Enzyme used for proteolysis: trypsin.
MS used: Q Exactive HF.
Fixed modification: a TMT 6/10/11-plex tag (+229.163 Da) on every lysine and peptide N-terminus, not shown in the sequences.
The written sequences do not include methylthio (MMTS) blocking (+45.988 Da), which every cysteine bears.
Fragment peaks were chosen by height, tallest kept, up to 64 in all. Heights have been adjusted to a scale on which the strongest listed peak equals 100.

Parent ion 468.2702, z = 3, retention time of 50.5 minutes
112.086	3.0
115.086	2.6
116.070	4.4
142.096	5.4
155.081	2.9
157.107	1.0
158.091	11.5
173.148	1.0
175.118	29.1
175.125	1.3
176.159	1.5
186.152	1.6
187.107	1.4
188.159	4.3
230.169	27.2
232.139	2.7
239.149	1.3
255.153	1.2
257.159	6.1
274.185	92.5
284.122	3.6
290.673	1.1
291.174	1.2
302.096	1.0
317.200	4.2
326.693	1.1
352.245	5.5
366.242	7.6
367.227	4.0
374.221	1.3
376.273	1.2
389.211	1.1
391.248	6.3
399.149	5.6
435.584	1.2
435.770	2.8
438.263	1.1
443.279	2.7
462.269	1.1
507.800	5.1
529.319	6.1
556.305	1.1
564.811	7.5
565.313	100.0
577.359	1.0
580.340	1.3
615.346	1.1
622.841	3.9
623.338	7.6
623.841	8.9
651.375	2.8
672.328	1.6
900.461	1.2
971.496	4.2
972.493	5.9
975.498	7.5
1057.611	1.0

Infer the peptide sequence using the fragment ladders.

Precursor m/z 468.2702, charge 3+, neutral mass 1401.789 Da.

y fragments, read from the C-terminus, starting with one water and one proton (19.018):
y1 175.118: +156.100 = R
y2 274.185: +99.067 = V
y3 389.211: +115.026 = D
y 672.328: +283.117 = a gap that could be P + W
Gap between the last y ion and the whole peptide (MH+): 730.47 = a gap that this step does not resolve

b series from the N-terminal end, starting value H+ (1.007):
b1 317.200: +316.193 = S with the terminal +229.16
b2 374.221: +57.021 = G

Given the precursor mass, the b ion at 374.221 and the y ion at 672.328 break bonds that are 357.25 apart: K(+229.16)

These steps get as far as SGK[283.117]DVR, leaving the gaps open.

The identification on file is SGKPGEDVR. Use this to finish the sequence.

- PGE: calculated 283.117, observed 283.117
Total: 1401.798 Da calculated, 1401.789 Da from the precursor.

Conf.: very high
Marked peaks: imm R-NH3 (112.086), PG internal (155.081), y1-H2O (157.107), y1-NH3 (158.091), y1 (175.118), intact tag (230.169), y2-NH3 (257.159), y2 (274.185), PGE internal (284.122), GED internal (302.096), b1 (317.200), b3++ (366.242), b2 (374.221), y3 (389.211), PGED internal (399.149), b5++ (443.279), prec-H2O+++ (462.269), b6++ (507.800), b7-H2O++ (556.305), b7++ (565.313), y6 (672.328)